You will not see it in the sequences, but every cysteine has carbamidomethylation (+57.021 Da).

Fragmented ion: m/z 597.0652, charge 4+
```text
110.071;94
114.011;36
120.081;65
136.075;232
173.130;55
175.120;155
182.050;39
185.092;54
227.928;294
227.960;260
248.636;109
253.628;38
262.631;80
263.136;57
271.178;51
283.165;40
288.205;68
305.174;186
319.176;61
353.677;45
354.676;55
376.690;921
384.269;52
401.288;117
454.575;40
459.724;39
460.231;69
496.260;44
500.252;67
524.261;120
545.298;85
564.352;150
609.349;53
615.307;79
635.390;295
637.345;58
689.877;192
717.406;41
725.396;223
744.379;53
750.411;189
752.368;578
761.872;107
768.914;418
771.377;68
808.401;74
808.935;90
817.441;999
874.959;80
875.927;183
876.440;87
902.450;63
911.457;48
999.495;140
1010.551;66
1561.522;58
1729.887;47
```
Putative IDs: {"HRETLDPSAPRDFIDAYLLR": "secure"}
Monoisotopic mass: 2384.2237 Da; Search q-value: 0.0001; Protein match: Cytochrome P450 (LOC101716410, A0AAX6QIG1); Protein positions: 252-271; Organism: Heterocephalus glaber; Measured neutral mass: 2384.232 Da
Matched peaks:
| m/z | ion |
|---|---|
| 817.441 | y14(2+) |
| 376.690 | b6(2+) |
| 752.368 | b6 |
| 768.914 | y13(2+) |
| 635.390 | y5 |
| 136.075 | Imm-Y |
| 725.396 | y12(2+) |
| 689.877 | y11(2+) |
| 750.411 | y6 |
| 875.927 | b15(2+) |
| 175.120 | y1 |
| 564.352 | y4 |
| 524.261 | b4 |
| 401.288 | y3 |
| 761.872 | b13(2+) |
| 110.071 | Imm-H |
| 808.935 | y14-NH3(2+) |
| 545.298 | y14(3+) |
| 874.959 | y15(2+) |
| 262.631 | b4(2+) |
| 288.205 | y2 |
| 1010.551 | y8 |
| 120.081 | Imm-F |
| 902.450 | b16-H2O(2+) |
| 319.176 | b5(2+) |
| 637.345 | b5 |
| 185.092 | internal PS |
| 609.349 | a5 |
| 271.178 | y2-NH3 |
| 911.457 | b16(2+) |
| 459.724 | b8-H2O(2+) |
| 253.628 | b4-H2O(2+) |

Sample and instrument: Organisms in this study: Mus musculus and Heterocephalus glaber. Recorded for this sample: extract: in-gel tryptic digest. The protein sample was treated with trypsin for digestion. Data were collected with HCD fragmentation on Orbitrap Exploris 480.